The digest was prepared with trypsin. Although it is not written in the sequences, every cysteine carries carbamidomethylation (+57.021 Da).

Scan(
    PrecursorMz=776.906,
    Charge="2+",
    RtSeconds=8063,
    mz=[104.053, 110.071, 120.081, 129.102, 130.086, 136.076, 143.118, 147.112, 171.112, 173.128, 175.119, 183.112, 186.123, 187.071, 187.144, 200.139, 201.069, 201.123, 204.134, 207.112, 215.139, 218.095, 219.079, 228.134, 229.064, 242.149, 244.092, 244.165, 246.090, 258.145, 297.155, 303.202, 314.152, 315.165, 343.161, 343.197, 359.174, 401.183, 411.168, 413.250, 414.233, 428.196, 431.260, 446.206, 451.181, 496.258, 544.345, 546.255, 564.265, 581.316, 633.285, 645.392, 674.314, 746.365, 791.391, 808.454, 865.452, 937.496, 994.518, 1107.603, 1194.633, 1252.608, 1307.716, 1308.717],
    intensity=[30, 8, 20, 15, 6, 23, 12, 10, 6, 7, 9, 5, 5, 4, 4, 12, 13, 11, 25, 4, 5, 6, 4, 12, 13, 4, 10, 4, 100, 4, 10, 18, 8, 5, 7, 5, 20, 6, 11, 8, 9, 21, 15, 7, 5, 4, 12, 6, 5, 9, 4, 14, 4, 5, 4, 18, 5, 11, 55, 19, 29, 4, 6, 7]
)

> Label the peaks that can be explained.
104.053 (immonium M), 129.102 (y1-H2O), 130.086 (y1-NH3), 136.076 (immonium Y), 143.118 (int. LG-CO), 147.112 (y1), 171.112 (int. LG), 173.128 (int. LS-CO), 183.112 (int. LS-H2O), 186.123 (y2-H2O), 187.071 (int. GE), 187.144 (int. TL-CO), 200.139 (int. NL-CO), 201.123 (int. LS), 204.134 (y2), 215.139 (int. TL), 218.095 (a2), 228.134 (int. NL), 229.064 (b2-NH3), 242.149 (int. LQ), 246.090 (b2), 258.145 (int. SLG), 297.155 (int. NLS-H2O), 303.202 (y3), 315.165 (int. NLS), 343.197 (int. TLQ), 359.174 (b3), 413.250 (y4-H2O), 414.233 (y4-NH3), 428.196 (b4-H2O), 431.260 (y4), 446.206 (b4), 451.181 (int. GEYT), 544.345 (y5), 645.392 (y6), 808.454 (y7), 937.496 (y8), 994.518 (y9), 1107.603 (y10), 1194.633 (y11), 1307.716 (y12), 1308.717 (y12 13C)

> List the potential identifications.
MNLSLGEYTLQVGK
How sure: firm, 99%

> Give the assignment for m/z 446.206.
Peak at m/z 446.206, assigned b4: the first 4 residues (MNLS), charge 1+.

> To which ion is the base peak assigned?
m/z 246.090, ion b2, the first 2 residues (MN), charge 1+.

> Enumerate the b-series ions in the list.
b2, b3 and b4.

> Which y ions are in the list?
y1, y2, y3, y4, y5, y6, y7, y8, y9, y10, y11 and y12.